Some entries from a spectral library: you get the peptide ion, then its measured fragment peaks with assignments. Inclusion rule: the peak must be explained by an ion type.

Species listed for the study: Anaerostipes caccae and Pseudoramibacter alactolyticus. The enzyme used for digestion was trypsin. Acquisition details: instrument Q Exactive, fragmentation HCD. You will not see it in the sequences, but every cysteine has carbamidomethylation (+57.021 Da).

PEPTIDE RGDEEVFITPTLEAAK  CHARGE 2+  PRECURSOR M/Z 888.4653
(1047.512 100.0) b9
(946.458 64.1) b8
(1487.729 41.1) b13
(289.187 30.7) y3
(1245.612 30.2) b11
(129.102 29.6) y1-18
(833.380 29.4) b7
(729.415 27.3) y7
(218.150 26.7) y2
(247.144 25.1) int VF
(219.149 25.0) int VF-28
(1558.770 24.3) b14
(441.235 24.0) int PTLE
(1358.690 23.9) b12
(1029.495 21.2) b9-18
(418.228 21.0) y4
(879.457 19.8) parent-18^2
(879.947 19.6) parent-17^2
(147.112 19.2) y1
(329.158 19.2) b3
(830.463 19.0) y8
(686.309 16.2) b6
(670.850 15.0) b12-18^2
(1629.812 14.3) b15
(587.247 13.9) b5
(524.264 12.4) b9^2
(744.374 10.6) b13^2
(130.086 8.8) y1-17
Certainty: 0.99

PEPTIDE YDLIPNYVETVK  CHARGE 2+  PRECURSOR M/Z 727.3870
(949.498 100.0) y8
(279.098 60.8) b2
(392.182 51.9) b3
(129.102 44.9) y1-18
(136.076 35.0) immonium Y
(147.113 18.4) y1
(201.123 14.1) int TV
(375.165 12.5) int PNY
(212.104 12.2) int PN
(251.102 11.9) a2
(603.274 11.4) int PNYVE
(102.055 10.6) immonium E
(474.233 8.9) int PNYV
(476.269 7.8) y4
(852.433 7.5) y7
(130.086 7.3) y1-17
(229.119 7.1) int DL
(475.251 6.5) y8^2
(738.391 5.3) y6
(364.185 4.8) a3
(183.113 4.6) int TV-18
(458.260 4.2) y4-18
(575.341 4.1) y5
(101.108 3.9) immonium K
Certainty: 0.99

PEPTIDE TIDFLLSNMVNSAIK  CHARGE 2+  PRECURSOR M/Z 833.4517
(963.493 100.0) y9
(187.144 89.1) a2
(1076.578 87.4) y10
(330.166 76.7) b3
(215.139 46.4) b2
(532.309 35.2) y5
(876.460 33.1) y8
(1451.760 32.5) y13
(376.188 32.5) int IDF
(120.081 31.5) immonium F
(477.235 30.4) b4
(459.223 27.6) b4-18
(1189.656 27.4) y11
(263.102 25.2) int DF
(201.124 25.0) int LS
(449.242 20.7) a4
(631.381 19.4) y6
(572.306 18.5) b5-18
(129.102 17.5) y1-18
(147.112 15.7) y1
(590.320 14.6) b5
(235.108 14.5) int DF-28
(762.423 13.1) y7
(197.128 12.8) b2-18
(418.268 12.4) y4
(1336.722 11.7) y12
(562.325 10.5) a5
(260.197 9.2) y2
(1059.560 9.1) y10-17
(333.122 8.6) int SNM
(229.118 8.4) int ID
(199.181 7.8) int LL-28
(227.176 7.8) int LL
(489.270 7.5) int IDFL
(173.128 7.4) int LS-28
(130.086 7.4) y1-17
(261.160 7.2) int FL
(312.156 6.9) b3-18
(233.165 6.8) int FL-28
(703.399 5.9) b6
(273.120 5.5) int NSA
(185.128 5.3) int AI
Certainty: 0.99

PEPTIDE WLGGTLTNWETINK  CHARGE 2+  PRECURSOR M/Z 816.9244
(1333.680 100.0) y12
(272.175 97.5) a2
(159.091 50.7) immonium W
(129.102 46.3) y1-18
(1005.507 36.9) y8
(475.286 35.7) y4
(147.112 30.7) y1
(1446.744 24.3) y13
(261.155 22.5) y2
(300.170 22.2) b2
(130.086 17.8) y1-17
(1316.668 17.3) y12-17
(1118.586 16.3) y9
(1276.640 15.3) y11
(904.458 13.6) y7
(216.097 12.2) int GGT
(790.408 12.1) y6
Certainty: 0.99